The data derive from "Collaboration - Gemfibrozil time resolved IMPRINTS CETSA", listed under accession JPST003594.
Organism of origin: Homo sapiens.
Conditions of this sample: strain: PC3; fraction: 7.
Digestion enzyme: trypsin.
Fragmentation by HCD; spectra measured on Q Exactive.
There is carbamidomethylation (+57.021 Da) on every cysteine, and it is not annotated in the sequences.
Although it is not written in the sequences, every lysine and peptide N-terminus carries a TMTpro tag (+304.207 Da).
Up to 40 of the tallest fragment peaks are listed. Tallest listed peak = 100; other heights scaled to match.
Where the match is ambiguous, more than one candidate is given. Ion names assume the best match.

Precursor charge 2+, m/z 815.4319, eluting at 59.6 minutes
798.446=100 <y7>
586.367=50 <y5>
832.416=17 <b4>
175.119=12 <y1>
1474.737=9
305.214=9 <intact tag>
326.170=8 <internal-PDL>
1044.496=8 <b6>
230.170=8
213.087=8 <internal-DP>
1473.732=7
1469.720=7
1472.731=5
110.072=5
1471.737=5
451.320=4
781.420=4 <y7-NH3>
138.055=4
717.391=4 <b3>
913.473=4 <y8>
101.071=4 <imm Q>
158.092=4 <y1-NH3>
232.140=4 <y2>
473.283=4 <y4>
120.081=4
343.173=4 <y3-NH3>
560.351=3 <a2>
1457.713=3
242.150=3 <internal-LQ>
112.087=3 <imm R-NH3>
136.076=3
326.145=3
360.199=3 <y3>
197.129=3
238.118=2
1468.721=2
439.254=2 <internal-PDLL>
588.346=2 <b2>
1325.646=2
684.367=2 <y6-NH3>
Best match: PWEDPDLLQGR (almost certain, 99%)
Formula: C67[13C]7H113N17[15N]2O22
Error: +0.6 ppm
Matched intensity: 77%
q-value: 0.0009
Source protein: Cytochrome c oxidase assembly protein COX16 homolog, mitochondrial (COX16, Q9P0S2)
Measured neutral mass: 1628.849 Da
Order taken from the database: P1-W2, P5-D6